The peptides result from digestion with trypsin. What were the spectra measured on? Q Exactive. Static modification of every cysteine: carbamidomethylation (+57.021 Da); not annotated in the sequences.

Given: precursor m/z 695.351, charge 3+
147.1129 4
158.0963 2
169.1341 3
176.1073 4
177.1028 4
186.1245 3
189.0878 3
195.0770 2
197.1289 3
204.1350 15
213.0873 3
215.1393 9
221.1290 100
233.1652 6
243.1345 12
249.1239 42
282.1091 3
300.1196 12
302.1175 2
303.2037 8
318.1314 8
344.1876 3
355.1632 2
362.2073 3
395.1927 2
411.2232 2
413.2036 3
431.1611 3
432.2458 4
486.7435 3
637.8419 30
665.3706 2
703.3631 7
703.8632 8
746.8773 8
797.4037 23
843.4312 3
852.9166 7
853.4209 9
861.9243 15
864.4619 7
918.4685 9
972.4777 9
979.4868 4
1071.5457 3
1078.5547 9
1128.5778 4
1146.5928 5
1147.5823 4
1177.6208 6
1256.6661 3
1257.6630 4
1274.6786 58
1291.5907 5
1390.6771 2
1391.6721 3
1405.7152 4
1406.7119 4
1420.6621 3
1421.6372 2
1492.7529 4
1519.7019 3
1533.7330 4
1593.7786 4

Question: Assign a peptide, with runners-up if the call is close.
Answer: TFIETSMPVVDRFEEVGK
Assignment confidence: secure

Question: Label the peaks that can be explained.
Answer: 221.1290 a2, 1274.6786 y11, 249.1239 b2, 637.8419 y11(2+), 797.4037 y14(2+), 861.9243 y15(2+), 204.1350 y2, 300.1196 int ETS-H2O, 243.1345 int IE, 853.4209 y15-H2O(2+) 13C, 215.1393 int IE-CO, 918.4685 y16(2+), 1078.5547 y9, 303.2037 y3, 318.1314 int ETS, 746.8773 y13(2+), 703.8632 y12(2+) 13C, 864.4619 y7, 852.9166 y15-H2O(2+), 703.3631 y12(2+), 1177.6208 y10, 147.1129 y1, 979.4868 y8, 1492.7529 y13, 432.2458 y4, 1257.6630 y11-H2O 13C, 1406.7119 y12 13C, 1405.7152 y12, 197.1289 int PV, 169.1341 int PV-CO, 362.2073 b3, 1256.6661 y11-H2O, 186.1245 y2-H2O, 189.0878 int TS, 411.2232 int PVVD

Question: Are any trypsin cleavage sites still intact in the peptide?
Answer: Count: 1. Location: after R12.

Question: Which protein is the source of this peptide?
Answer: Uridylate kinase (FUG_LOCUS425948, A0A679NCY0, Gibberella zeae), residues 219 to 236.

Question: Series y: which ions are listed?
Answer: y1, y2, y3, y4, y7, y8, y9, y10, y11, y12, y13, y14, y15 and y16.